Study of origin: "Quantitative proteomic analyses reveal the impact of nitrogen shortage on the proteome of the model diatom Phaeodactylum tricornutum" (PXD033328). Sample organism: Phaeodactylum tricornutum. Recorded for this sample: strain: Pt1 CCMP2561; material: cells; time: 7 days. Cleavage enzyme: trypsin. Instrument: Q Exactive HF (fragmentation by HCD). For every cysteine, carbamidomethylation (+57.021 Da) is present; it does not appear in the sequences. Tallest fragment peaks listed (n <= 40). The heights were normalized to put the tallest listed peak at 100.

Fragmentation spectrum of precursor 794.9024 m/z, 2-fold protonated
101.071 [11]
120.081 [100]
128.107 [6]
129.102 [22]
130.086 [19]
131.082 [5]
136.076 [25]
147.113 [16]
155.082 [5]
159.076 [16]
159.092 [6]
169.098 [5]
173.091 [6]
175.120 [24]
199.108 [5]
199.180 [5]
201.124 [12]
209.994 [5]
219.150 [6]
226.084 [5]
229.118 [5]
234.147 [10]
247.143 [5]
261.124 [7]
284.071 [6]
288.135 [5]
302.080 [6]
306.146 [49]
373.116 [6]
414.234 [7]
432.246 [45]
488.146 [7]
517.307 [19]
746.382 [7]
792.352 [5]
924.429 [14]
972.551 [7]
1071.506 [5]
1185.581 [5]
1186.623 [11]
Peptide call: SAFVLFNSGAYPTSK (secure, 99%)
Calculated mass: 1587.7933 Da | Precursor mass error: -1.9 ppm | Share of listed intensity explained: 67% | Bonds covered: 7 of 14 | Source protein: Photosystem II Psb31 protein domain-containing protein (PTTT1_LOCUS8987, A0A8J9SXJ5) | Residues: 73-87 | Species: Phaeodactylum tricornutum | Measured neutral mass: 1587.790 Da
Ion assignments: 120.08 Imm-F | 129.10 y1-H2O | 130.09 y1-NH3 | 131.08 a2 | 136.08 Imm-Y | 147.11 y1 | 159.08 b2 | 199.11 PT internal | 219.15 FV-CO internal | 234.15 y2 | 247.14 FV internal | 261.12 YP internal | 288.14 b3-H2O | 306.15 b3 | 414.23 y4-H2O | 432.25 y4 | 924.43 y9 | 1071.51 y10